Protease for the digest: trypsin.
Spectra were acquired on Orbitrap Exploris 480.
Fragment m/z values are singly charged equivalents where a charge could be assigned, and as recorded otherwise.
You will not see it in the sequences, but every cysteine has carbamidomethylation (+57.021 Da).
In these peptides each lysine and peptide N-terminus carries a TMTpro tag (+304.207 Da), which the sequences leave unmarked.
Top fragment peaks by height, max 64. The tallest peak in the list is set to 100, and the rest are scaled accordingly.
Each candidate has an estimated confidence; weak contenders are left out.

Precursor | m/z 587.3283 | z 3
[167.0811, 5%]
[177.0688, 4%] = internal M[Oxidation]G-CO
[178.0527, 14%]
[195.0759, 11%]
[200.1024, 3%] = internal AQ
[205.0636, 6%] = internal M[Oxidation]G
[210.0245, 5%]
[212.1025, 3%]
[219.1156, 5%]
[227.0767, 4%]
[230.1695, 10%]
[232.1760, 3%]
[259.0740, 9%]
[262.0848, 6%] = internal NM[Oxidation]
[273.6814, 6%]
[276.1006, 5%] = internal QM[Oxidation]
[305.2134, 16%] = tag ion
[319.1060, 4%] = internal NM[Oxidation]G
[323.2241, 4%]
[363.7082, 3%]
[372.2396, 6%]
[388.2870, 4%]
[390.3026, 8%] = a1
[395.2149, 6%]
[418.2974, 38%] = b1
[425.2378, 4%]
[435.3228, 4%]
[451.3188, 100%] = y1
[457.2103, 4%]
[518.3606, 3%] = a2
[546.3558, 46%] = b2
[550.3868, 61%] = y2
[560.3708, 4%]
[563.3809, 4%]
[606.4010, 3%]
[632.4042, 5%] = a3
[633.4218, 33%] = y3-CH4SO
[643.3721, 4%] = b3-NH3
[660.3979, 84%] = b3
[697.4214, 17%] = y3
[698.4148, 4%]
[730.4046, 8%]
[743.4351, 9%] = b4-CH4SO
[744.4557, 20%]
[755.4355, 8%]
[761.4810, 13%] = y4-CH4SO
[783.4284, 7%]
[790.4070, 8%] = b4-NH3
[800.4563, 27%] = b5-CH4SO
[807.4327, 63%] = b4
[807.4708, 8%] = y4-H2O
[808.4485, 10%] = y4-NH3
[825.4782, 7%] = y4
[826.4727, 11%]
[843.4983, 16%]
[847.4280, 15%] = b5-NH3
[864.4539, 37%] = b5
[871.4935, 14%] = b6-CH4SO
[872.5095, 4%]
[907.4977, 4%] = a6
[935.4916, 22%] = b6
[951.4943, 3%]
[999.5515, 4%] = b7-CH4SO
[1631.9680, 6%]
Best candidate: LQNM[Oxidation]GAQM[Oxidation]VK
P(correct): 0.99
Other candidates: none close
Modified residues: oxidation on M4 and oxidation on M8 | Calculated mass: 1758.9618 Da | Precursor mass error: +0.7 ppm | Matched intensity: 77% | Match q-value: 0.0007 | Measured neutral mass: 1758.963 Da